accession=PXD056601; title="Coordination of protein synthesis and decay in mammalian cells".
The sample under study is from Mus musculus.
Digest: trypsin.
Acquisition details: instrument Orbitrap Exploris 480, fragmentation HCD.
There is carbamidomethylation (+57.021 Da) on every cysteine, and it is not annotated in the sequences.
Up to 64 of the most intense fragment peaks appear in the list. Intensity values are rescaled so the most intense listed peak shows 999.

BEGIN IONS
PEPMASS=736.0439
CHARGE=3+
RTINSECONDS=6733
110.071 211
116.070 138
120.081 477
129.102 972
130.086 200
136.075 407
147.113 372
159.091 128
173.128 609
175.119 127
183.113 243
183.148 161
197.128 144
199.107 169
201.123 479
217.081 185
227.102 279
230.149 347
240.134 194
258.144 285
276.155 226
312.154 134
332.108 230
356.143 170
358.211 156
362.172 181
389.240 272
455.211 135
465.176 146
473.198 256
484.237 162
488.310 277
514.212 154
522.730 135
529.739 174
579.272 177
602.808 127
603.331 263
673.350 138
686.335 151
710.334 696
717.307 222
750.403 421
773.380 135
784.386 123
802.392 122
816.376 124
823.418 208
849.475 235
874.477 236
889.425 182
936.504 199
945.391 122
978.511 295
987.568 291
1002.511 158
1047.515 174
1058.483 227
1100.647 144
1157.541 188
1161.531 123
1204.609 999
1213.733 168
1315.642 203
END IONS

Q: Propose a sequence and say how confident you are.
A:
1) LSEDSLTKQPEEVFDVLEK: 99%

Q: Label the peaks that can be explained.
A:
147.113: y(1)
276.155: y(2)
389.240: y(3)
488.310: y(4)
603.331: y(5)
750.403: y(6)
849.475: y(7)
978.511: y(8)
1204.609: y(10)
602.808: y(10)++
201.123: b(2)
1002.511: b(9)
802.392: b(14)++
129.102: y(1)-H2O
130.086: y(1)-NH3
258.144: y(2)-H2O
1315.642: y(11)-NH3
183.113: b(2)-H2O
312.154: b(3)-H2O
514.212: b(5)-H2O
173.128: a(2)
199.107: int PE-CO
217.081: int SE
227.102: int PE
230.149: int TK
332.108: int SED
356.143: int PEE
358.211: int TKQ
362.172: int VFD
455.211: int PEEV
717.307: int PEEVFD
120.081: F immonium

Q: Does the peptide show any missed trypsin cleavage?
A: The count is 1, after K8.